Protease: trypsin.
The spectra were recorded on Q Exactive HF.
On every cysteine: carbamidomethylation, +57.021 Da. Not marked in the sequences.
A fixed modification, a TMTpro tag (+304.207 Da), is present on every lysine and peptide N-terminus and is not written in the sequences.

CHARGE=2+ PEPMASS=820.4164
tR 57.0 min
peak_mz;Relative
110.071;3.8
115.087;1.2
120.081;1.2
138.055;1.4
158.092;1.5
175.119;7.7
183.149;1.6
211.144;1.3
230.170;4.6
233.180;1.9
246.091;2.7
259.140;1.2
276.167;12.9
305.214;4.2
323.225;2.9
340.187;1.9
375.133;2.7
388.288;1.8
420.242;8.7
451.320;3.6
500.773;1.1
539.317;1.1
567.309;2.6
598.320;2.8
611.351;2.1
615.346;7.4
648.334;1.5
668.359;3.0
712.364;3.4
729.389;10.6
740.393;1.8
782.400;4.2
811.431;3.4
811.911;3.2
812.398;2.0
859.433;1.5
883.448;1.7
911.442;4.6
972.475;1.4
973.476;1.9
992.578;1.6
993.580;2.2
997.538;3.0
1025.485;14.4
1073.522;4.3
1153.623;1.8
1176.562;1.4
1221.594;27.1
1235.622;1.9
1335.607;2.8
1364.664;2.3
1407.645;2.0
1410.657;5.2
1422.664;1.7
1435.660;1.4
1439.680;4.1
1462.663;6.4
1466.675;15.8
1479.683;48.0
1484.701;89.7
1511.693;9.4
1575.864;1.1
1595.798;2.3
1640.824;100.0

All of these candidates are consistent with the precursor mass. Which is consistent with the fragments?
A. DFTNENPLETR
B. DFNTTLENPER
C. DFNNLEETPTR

Answer: A (DFTNENPLETR). How many b and y ions does each candidate match? 14 for A, 6 for B and 6 for C.

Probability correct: 0.99
Annotation:
m/z 120.081: F immonium
m/z 158.092: y1-NH3+
m/z 175.119: y1+
m/z 259.140: y2-NH3+
m/z 276.167: y2+
m/z 305.214: whole tag
m/z 340.187: int. PLE
m/z 420.242: b1+
m/z 539.317: a2+
m/z 567.309: b2+
m/z 598.320: y5-NH3+
m/z 615.346: y5+
m/z 668.359: b3+
m/z 712.364: y6-NH3+
m/z 729.389: y6+
m/z 782.400: b4+
m/z 883.448: a5+
m/z 911.442: b5+
m/z 972.475: y8+
m/z 1025.485: b6+
m/z 1073.522: y9+
m/z 1235.622: b8+
m/z 1364.664: b9+